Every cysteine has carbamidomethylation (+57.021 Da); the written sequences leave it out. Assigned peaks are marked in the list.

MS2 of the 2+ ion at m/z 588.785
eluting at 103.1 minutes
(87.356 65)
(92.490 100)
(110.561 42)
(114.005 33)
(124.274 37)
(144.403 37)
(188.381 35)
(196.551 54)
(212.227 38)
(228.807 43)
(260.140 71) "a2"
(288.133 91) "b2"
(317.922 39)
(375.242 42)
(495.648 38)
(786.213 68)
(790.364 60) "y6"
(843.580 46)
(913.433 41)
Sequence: TWVPWMNSR
Est. probability: 0.90
Other possibilities: none
Calculated monoisotopic mass: 1175.5546 Da
Explained intensity: 23%
Cleavages seen: 2 of 8
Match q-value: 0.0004
Source protein: 6-phosphofructo-2-kinase/fructose-2, 6-bisphosphatase (Q9YGX7)
Organism: Sparus aurata

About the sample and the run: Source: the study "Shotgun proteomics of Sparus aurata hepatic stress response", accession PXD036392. The sample is from Sparus aurata. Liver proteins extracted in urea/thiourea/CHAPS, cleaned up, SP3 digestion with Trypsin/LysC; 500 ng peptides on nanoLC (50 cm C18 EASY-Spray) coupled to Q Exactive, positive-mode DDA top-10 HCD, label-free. Peptides were generated by digestion with trypsin. The instrument was Q Exactive.